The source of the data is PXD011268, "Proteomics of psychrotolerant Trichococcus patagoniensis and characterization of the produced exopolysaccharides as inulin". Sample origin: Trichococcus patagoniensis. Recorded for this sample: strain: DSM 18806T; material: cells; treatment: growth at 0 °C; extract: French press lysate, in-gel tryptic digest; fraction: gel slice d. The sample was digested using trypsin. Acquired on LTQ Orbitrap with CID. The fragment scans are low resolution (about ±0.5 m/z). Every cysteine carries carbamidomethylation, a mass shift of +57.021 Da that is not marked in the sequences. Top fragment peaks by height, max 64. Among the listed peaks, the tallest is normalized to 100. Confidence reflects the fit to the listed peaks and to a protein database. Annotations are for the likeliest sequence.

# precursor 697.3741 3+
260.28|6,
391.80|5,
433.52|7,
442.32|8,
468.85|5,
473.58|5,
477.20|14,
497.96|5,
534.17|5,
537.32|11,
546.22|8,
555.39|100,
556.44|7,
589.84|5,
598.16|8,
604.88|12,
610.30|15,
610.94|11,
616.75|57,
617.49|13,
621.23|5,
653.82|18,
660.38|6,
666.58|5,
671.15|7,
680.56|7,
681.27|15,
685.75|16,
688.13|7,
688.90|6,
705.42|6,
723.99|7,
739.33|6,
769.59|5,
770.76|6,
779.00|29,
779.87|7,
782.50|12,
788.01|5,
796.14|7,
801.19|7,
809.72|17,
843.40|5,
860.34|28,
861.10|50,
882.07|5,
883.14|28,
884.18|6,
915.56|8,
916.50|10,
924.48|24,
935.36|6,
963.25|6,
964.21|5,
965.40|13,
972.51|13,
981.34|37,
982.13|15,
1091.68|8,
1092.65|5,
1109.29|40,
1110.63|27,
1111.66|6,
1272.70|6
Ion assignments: 610.30 y5; 782.50 y7; 391.80 y7^2; 1109.29 y10; 555.39 y10^2; 604.88 y11^2; 779.00 y14^2; 860.34 y15^2; 924.48 y16^2; 616.75 y16^3; 534.17 b4; 981.34 b8; 809.72 b14^2; 972.51 b17^2; 546.22 y10-H2O^2; 681.27 y6 or b5; 915.56 y16-H2O^2 or b16^2
Peptide call: LEKYFSNVPETTAHVNLK
ID confidence: high
Close rivals: nothing close
Calculated mass: 2089.0844 Da; Error: +7.7 ppm; Explained intensity: 50%; From protein: Ribosome hibernation promoting factor (hpf, A0A2T5IMJ6); Position in protein: 28-45; Species: Trichococcus patagoniensis; Neutral mass: 2089.100 Da